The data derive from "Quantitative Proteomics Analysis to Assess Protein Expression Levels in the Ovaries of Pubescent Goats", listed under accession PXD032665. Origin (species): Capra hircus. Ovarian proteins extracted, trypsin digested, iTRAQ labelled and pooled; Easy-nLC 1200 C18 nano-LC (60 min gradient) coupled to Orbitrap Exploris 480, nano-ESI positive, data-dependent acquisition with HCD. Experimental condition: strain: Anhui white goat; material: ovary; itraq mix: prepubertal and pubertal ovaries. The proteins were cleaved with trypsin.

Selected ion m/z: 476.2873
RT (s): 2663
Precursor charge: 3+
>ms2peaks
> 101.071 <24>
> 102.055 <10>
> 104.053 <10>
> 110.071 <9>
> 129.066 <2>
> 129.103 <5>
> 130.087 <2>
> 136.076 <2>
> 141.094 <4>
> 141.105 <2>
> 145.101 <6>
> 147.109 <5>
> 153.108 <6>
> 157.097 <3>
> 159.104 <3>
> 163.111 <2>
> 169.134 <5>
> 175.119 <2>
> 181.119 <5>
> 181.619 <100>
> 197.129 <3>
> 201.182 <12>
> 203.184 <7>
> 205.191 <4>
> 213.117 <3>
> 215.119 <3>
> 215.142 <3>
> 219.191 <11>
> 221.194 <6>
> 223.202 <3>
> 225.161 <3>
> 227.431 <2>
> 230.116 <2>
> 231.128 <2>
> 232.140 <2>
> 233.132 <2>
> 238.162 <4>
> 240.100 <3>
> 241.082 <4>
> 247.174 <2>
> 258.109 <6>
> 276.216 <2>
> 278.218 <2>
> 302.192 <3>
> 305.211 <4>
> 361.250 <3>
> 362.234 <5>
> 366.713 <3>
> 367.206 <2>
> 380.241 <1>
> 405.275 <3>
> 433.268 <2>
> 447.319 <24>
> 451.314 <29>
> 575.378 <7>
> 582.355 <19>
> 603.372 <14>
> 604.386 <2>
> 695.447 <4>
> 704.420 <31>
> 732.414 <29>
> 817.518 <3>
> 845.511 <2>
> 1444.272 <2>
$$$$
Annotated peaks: 451.314 [y1], 695.447 [y3], 362.234 [b1], 603.372 [b3], 732.414 [b4], 447.319 [a2], 575.378 [a3], 704.420 [a4], 101.071 [immonium Q], 102.055 [immonium E], 305.211 [cleaved tag]
Suggested sequence: [iTRAQ8plex]-GLQEFPK[iTRAQ8plex]
How sure: moderate, 80%
Competing matches: none found